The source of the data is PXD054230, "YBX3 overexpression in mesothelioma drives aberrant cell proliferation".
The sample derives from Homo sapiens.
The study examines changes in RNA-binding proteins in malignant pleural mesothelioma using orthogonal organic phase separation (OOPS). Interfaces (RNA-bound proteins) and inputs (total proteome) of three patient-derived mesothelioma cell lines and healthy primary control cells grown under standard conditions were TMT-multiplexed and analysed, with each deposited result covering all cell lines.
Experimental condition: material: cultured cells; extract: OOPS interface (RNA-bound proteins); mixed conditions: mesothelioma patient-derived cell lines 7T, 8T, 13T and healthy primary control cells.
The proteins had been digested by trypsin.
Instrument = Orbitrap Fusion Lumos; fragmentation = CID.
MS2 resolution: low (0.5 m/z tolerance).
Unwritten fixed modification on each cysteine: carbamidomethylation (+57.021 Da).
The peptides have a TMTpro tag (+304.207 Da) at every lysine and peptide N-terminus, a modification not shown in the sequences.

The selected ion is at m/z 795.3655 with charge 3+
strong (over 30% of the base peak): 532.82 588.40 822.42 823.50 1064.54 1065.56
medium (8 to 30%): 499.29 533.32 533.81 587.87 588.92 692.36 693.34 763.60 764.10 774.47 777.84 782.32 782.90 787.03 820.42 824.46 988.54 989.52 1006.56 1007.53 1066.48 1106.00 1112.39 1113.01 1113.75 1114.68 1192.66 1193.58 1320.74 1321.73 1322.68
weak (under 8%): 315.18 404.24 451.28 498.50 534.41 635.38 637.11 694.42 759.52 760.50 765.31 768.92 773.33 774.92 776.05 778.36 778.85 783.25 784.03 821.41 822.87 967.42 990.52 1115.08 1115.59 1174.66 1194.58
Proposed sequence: VECEPSWQPFQGHCYR [firm]
Modified residues: only the fixed ones
Monoisotopic mass: 2383.0799 Da
Error: -2.2 ppm
Share of listed intensity explained: 49%
Cleavages seen: 9 of 15
Precursor neutral mass: 2383.075 Da
Fragment matches:
404.24  b1
532.82  y8^2
635.38  y4
692.36  y5
693.34  b3
694.42  b3 13C
782.90  b10^2
820.42  y6
822.42  b4
967.42  y7
988.54  b6-H2O
989.52  b6-H2O 13C
1006.56  b6
1064.54  y8
1065.56  y8 13C
1174.66  b7-H2O
1192.66  b7 or y9
1320.74  b8
1321.73  b8 13C